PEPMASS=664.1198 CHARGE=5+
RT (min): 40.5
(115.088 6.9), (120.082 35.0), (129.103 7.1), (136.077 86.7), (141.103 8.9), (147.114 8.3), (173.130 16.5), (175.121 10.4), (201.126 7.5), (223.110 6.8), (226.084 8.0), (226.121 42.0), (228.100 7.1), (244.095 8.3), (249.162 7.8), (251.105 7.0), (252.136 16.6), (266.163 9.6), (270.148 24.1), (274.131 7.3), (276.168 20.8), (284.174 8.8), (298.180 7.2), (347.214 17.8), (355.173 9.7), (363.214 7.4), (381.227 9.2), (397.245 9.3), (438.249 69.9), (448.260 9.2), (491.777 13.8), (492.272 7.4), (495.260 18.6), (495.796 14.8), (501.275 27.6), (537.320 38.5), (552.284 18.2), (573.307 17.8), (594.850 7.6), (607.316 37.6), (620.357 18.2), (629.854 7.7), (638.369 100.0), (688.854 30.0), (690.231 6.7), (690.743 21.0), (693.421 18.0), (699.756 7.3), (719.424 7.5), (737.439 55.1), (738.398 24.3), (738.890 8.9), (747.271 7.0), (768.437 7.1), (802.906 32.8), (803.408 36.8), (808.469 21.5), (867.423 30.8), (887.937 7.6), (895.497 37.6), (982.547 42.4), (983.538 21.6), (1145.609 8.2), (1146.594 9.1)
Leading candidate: ELSGPEGKQSRPC[Carbamidomethyl]MEENELYSSAVTVGPHK
Confidence in the match: high, 90%
Modifications: carbamidomethylation on C13 | Observed mass: 3315.563 Da | Order not fixed by the main ion series: E1-E18
Peaks accounted for:
(115.088 6.9) ?, (120.082 35.0) ?, (129.103 7.1) y1-18, (136.077 86.7) imm(Y), (141.103 8.9) ?, (147.114 8.3) y1, (173.130 16.5) internal LS-28, (175.121 10.4) ?, (201.126 7.5) internal LS, (223.110 6.8) internal YS-28, (226.084 8.0) internal EN-18, (226.121 42.0) ?, (228.100 7.1) ?, (244.095 8.3) internal EN, (249.162 7.8) ?, (251.105 7.0) internal YS, (252.136 16.6) ?, (266.163 9.6) y2-18, (270.148 24.1) ?, (274.131 7.3) ?, (276.168 20.8) ?, (284.174 8.8) y2, (298.180 7.2) ?, (347.214 17.8) ?, (355.173 9.7) ?, (363.214 7.4) ?, (381.227 9.2) y3, (397.245 9.3) ?, (438.249 69.9) y4, (448.260 9.2) y9(2+), (491.777 13.8) y10(2+), (492.272 7.4) ?, (495.260 18.6) ?, (495.796 14.8) ?, (501.275 27.6) ?, (537.320 38.5) y5, (552.284 18.2) ?, (573.307 17.8) y11(2+), (594.850 7.6) ?, (607.316 37.6) ?, (620.357 18.2) y6-18, (629.854 7.7) y12(2+), (638.369 100.0) y6, (688.854 30.0) ?, (690.231 6.7) ?, (690.743 21.0) ?, (693.421 18.0) ?, (699.756 7.3) ?, (719.424 7.5) y7-18, (737.439 55.1) y7, (738.398 24.3) ?, (738.890 8.9) ?, (747.271 7.0) ?, (768.437 7.1) ?, (802.906 32.8) ?, (803.408 36.8) ?, (808.469 21.5) y8, (867.423 30.8) ?, (887.937 7.6) ?, (895.497 37.6) y9, (982.547 42.4) y10, (983.538 21.6) ?, (1145.609 8.2) y11, (1146.594 9.1) ?

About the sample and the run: organism=Homo sapiens. enzyme=trypsin. The fragmentation method was HCD.